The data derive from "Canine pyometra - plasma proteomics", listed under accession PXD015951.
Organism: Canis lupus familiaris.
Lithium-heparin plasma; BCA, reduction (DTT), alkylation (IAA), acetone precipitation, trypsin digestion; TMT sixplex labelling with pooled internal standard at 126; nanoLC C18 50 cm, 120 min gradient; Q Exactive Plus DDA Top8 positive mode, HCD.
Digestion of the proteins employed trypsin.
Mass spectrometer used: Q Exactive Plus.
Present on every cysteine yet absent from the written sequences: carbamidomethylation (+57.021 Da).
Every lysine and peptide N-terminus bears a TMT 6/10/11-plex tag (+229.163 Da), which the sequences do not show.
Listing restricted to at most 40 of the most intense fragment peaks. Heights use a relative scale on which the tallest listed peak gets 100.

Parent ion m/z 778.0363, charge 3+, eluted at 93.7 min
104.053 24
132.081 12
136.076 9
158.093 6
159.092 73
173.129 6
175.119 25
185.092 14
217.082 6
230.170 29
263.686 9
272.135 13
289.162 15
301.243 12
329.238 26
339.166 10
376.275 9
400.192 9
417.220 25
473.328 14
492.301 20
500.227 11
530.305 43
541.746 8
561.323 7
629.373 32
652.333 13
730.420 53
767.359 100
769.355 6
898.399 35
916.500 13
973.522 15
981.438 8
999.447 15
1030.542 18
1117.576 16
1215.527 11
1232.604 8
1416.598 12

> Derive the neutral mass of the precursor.
In daltons, 2331.087, from (m/z − 1.00728) × 3.

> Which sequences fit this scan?
VYCDMTTDSGGWTVIQNR
Estimated probability: 99%

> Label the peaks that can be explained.
104.053 [imm. M], 136.076 [imm. Y], 158.093 [y1-NH3], 159.092 [imm. W], 175.119 [y1], 217.082 [internal TD], 230.170 [intact tag], 272.135 [y2-NH3], 289.162 [y2], 301.243 [a1], 329.238 [b1], 400.192 [y3-NH3], 417.220 [y3], 492.301 [b2], 530.305 [y4], 629.373 [y5], 652.333 [b3], 730.420 [y6], 767.359 [b4], 898.399 [b5], 916.500 [y7], 973.522 [y8], 981.438 [b6-H2O], 999.447 [b6], 1030.542 [y9], 1117.576 [y10], 1215.527 [b8], 1232.604 [y11], 1416.598 [b11]

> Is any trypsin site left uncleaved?
It has none.